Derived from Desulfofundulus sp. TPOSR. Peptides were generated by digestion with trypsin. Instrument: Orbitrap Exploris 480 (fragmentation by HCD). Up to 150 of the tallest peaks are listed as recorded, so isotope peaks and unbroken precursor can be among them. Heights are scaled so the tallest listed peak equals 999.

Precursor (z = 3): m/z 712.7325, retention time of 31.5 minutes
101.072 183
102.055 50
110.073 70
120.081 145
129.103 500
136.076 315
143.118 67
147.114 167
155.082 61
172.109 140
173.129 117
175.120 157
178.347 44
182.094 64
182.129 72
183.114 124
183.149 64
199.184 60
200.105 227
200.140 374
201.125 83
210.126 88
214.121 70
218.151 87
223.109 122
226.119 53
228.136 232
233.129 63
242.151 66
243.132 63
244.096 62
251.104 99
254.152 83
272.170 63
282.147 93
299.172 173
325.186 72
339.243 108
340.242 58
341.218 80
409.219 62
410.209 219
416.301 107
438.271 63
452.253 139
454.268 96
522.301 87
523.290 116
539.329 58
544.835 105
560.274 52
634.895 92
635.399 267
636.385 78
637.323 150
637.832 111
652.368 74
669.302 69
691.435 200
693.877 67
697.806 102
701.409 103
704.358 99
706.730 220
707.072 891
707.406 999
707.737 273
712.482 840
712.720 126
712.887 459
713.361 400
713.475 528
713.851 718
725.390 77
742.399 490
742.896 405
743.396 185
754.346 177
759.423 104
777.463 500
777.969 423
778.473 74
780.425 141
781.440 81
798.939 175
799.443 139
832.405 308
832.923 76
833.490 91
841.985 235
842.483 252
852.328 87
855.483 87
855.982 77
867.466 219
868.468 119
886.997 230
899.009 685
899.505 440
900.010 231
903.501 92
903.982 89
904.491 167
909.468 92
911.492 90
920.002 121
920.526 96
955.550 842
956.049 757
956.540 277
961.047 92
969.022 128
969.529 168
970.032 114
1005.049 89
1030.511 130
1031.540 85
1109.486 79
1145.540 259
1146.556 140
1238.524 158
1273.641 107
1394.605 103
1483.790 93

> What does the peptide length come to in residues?
It contains 20 residues.

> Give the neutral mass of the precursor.
It is 2135.176 Da, since (m/z − 1.00728) × 3 gives that value.

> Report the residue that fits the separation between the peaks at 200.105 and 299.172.
The interval measures 99.067 and matches valine (V), residue mass 99.068.

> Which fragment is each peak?
y1 147.11, y2 218.15, y4 452.25, y6 652.37, y8 780.43, y9 867.47, y10 1030.51, y11 1145.54, y12 1273.64, y12^2 637.32, y13^2 693.88, y14 1483.79, y14^2 742.40, y15^2 798.94, y16^2 855.48, y18^2 969.02, b2 200.11, b3 299.17, y1-18 129.10, y2-18 200.14, y2-17 201.13, b2-18 182.09, b3-17 282.15, b4-18 409.22, b4-17 410.21, b5-18 522.30, b5-17 523.29, b6-18 635.40, b6-17 636.39, b10-18^2 544.84, a1 101.07, a2 172.11, prec-18^3 706.73, int. PLK 339.24, int. VQL 341.22, int. PLKD 454.27, imm. Y 136.08, y14^2 13C 742.90, y14^2 13C2 743.40, y15^2 13C 799.44, y16^2 13C 855.98, y9 13C 868.47, y18^2 13C 969.53, y18^2 13C2 970.03

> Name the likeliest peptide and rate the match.
QAVQLLPLKDYSGATVAYAK
Conf.: firm, 99%
Next best: -